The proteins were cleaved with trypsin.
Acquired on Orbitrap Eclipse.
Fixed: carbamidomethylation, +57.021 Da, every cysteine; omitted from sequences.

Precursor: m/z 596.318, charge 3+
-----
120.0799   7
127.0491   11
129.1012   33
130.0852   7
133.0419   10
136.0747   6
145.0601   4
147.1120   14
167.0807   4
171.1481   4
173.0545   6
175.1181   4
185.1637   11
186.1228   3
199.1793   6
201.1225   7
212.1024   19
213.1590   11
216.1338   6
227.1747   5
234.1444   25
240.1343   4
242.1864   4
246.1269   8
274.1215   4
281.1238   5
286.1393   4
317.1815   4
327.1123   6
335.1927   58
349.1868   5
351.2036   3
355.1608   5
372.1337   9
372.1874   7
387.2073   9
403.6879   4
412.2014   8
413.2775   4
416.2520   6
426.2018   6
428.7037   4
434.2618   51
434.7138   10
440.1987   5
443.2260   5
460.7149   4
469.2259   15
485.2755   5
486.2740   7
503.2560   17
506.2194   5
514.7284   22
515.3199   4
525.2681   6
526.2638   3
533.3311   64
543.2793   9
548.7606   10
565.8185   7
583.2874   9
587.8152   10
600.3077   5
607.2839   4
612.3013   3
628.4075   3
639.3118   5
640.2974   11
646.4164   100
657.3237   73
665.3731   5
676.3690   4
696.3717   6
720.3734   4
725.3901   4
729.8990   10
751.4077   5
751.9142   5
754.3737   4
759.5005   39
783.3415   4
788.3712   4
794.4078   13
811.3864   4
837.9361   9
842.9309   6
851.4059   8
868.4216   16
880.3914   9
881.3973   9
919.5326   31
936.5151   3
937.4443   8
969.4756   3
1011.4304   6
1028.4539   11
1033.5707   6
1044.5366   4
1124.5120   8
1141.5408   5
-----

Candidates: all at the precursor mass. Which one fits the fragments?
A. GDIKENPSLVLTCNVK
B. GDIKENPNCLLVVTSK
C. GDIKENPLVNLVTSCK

Pick B, GDIKENPNCLLVVTSK.

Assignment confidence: very high, 99%
Assignments: 129.1012: y(1)-H2O | 130.0852: y(1)-NH3 | 133.0419: immonium C(cam) | 145.0601: a(2) | 147.1120: y(1) | 173.0545: b(2) | 185.1637: int. LV-CO | 199.1793: int. LL-CO | 201.1225: int. VT | 212.1024: int. NP | 213.1590: int. LV | 216.1338: y(2)-H2O | 227.1747: int. LL | 234.1444: y(2) | 242.1864: int. IK | 246.1269: int. CL-CO | 274.1215: int. CL | 286.1393: b(3) | 317.1815: y(3)-H2O | 335.1927: y(3) | 372.1337: int. PNC | 372.1874: int. KEN | 387.2073: int. CLL | 413.2775: int. LVVT | 416.2520: y(4)-H2O | 426.2018: b(8)-NH3++ | 434.2618: y(4) | 434.7138: b(8)++ | 485.2755: int. IKEN | 486.2740: int. CLLV | 506.2194: b(9)-NH3++ | 514.7284: b(9)++ | 515.3199: y(5)-H2O | 525.2681: b(5)-H2O | 533.3311: y(5) | 543.2793: b(5) | 565.8185: y(10)++ | 628.4075: y(6)-H2O | 639.3118: b(6)-H2O | 640.2974: b(6)-NH3 | 646.4164: y(6) | 657.3237: b(6) | 751.4077: y(13)++ | 751.9142: y(13)++ M+1 | 754.3737: b(7) | 759.5005: y(7) | 868.4216: b(8) | 919.5326: y(8) | 1011.4304: b(9)-NH3 | 1028.4539: b(9) | 1033.5707: y(9) | 1124.5120: b(10)-NH3 | 1141.5408: b(10)